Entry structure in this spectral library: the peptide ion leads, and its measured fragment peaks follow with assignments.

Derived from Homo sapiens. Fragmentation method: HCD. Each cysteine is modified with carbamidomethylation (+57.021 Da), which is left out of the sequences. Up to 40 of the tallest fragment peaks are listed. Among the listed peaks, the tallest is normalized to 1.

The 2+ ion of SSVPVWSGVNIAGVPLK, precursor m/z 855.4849
129.103: 0.09 = y1-H2O+
143.119: 0.20
147.113: 0.15 = y1+
159.092: 0.23 = Imm-W
169.134: 0.58 = internal VP-CO
171.113: 0.09
175.072: 0.09 = b2+
185.129: 0.08 = internal IA
197.129: 0.55 = internal VP
256.130: 0.30 = b3-H2O+
332.109: 0.09
353.183: 0.08 = b4-H2O+
357.251: 1.00 = y3+
371.194: 0.13 = b4+
383.209: 0.24 = internal PVW
452.251: 0.07 = b5-H2O+
470.241: 0.19 = internal PVWS
492.284: 0.08
513.341: 0.17 = y5+
584.380: 0.23 = y6+
612.352: 0.08 = y12-NH3++
620.858: 0.10 = y12++
626.332: 0.10 = internal PVWSGV
638.334: 0.07 = b6-H2O+
698.377: 0.08
718.918: 0.60 = y14++
719.420: 0.68 = y14++ 13C
768.958: 0.09
811.507: 0.24 = y8+
853.461: 0.09
884.467: 0.10
910.580: 0.11 = y9+
967.601: 0.43 = y10+
1054.631: 0.68 = y11+
1080.588: 0.19
1240.710: 0.90 = y12+
1310.637: 0.08
1339.785: 0.10 = y13+
1340.786: 0.11 = y13+ 13C
1436.830: 0.34 = y14+
Est. probability: 99%

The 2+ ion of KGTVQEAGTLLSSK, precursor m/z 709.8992
129.103: 0.80 = y1-H2O+
130.087: 0.14 = y1-NH3+
147.114: 0.40 = y1+
186.125: 0.15 = b2+
216.135: 0.15 = y2-H2O+
234.146: 0.62 = y2+
313.026: 0.11
321.178: 1.00 = y3+
358.247: 0.11 = a4+
368.231: 0.13 = b4-H2O+
386.242: 0.20 = b4+
434.264: 0.34 = y4+
484.268: 0.12 = b10-H2O++
514.301: 0.13 = b5+
532.311: 0.11
547.349: 0.10 = y5+
643.347: 0.17 = b6+
691.888: 0.10
692.386: 0.17
700.893: 0.80 = prec-H2O++
701.392: 0.97 = prec-NH3++
705.420: 0.28 = y7+
714.375: 0.15 = b7+
776.458: 0.38 = y8+
854.437: 0.15 = b9-H2O+
872.454: 0.35 = b9+
905.499: 0.38 = y9+
967.531: 0.17 = b10-H2O+
968.522: 0.10 = b10-NH3+
985.538: 0.63 = b10+
1016.536: 0.24 = y10-NH3+
1033.555: 0.46 = y10+
1098.619: 0.43 = b11+
1132.643: 0.14
1133.624: 0.10
1167.640: 0.09 = b12-H2O+
1185.660: 0.22 = b12+
1233.676: 0.13 = y12+
1272.681: 0.13 = b13+
1290.698: 0.42 = y13+
Est. probability: 99%

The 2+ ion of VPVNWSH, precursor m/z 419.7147
110.071: 0.14 = Imm-H
120.081: 0.11
129.102: 0.07
130.086: 0.04
136.076: 0.04
147.113: 0.06
156.077: 0.32 = y1+
169.133: 0.47 = a2+
175.120: 0.04
185.165: 0.04
187.144: 0.27
197.128: 0.24 = b2+
214.119: 0.03 = internal VN
215.139: 0.06
225.099: 0.05 = y2-H2O+
243.108: 0.22 = y2+
272.160: 0.13
301.131: 0.04 = internal NW
311.172: 0.11 = internal PVN
347.180: 0.03
361.175: 0.05 = y6-H2O++
370.179: 1.00 = y6++
375.671: 0.13
429.187: 0.13 = y3+
446.222: 0.04
469.261: 0.04
497.256: 0.05
510.221: 0.04
525.226: 0.03
527.281: 0.03
543.230: 0.41 = y4+
554.206: 0.03
559.301: 0.12
560.311: 0.04
584.288: 0.06
623.301: 0.14
642.299: 0.37 = y5+
723.332: 0.04
724.360: 0.08
739.352: 0.23 = y6+
Est. probability: 99%